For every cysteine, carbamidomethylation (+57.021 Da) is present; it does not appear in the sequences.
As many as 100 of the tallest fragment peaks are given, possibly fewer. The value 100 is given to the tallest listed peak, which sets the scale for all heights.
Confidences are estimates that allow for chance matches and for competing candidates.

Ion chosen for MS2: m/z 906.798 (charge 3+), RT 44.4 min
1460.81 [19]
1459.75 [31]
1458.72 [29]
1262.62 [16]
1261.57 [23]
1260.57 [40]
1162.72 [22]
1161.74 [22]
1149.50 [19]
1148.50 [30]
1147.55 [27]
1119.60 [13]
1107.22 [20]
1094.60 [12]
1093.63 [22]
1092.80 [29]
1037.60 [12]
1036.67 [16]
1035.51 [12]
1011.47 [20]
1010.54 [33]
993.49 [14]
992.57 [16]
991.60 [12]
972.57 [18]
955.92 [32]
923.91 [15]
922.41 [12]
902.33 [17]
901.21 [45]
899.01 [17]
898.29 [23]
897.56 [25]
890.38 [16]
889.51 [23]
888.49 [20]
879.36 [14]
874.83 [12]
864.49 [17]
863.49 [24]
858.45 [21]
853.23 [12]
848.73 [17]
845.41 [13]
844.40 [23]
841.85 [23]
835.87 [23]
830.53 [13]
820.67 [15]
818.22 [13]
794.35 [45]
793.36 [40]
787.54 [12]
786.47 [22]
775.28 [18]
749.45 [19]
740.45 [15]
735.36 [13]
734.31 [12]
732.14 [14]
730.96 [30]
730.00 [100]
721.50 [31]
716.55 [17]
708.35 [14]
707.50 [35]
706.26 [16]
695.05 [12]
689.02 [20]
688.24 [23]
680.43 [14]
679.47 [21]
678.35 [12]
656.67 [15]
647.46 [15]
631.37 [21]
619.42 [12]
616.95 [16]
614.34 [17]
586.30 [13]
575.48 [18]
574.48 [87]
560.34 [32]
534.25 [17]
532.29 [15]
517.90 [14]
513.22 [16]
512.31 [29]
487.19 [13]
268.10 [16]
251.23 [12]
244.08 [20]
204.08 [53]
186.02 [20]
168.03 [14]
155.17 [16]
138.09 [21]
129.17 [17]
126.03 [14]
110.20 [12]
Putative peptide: GPLEHLYSLHIPNCDKHGLYNLK
ID confidence: almost certain
Modified residues: only the fixed ones | Calculated mass: 2717.3748 Da | Intensity explained: 37% | Bond coverage: 13 of 22 | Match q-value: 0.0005 | From protein: Insulin-like growth factor-binding protein 2 (IGFBP2, P18065) | Protein positions: 248-270 | Observed mass: 2717.372 Da
Fragment ions:
mz,ion
110.20,Imm-H
129.17,y1-H2O
155.17,b2
268.10,b3
487.19,y12+++ or y8++
534.25,b5
574.48,b10++
647.46,b6
679.47,b12++
707.50,y6
708.35,y6 isotope
730.00,y12++
786.47,y13++
844.40,y7
845.41,y7 isotope
879.36,b8-H2O
897.56,b8
901.21,precursor-H2O+++
972.57,y8
992.57,b9-H2O
1010.54,b9
1011.47,b9 isotope
1036.67,y17++
1147.55,b10
1161.74,y19++
1260.57,b11
1261.57,b11 isotope
1458.72,y12
1459.75,y12 isotope

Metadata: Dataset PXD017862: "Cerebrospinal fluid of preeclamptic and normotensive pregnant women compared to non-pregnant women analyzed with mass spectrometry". Biological source: Homo sapiens. Sample conditions: material: cerebrospinal fluid; clinical group: non-pregnant. The proteins underwent trypsin digestion. MS/MS on Orbitrap Fusion Lumos, fragmentation by HCD. The fragment scans are low resolution (about ±0.5 m/z).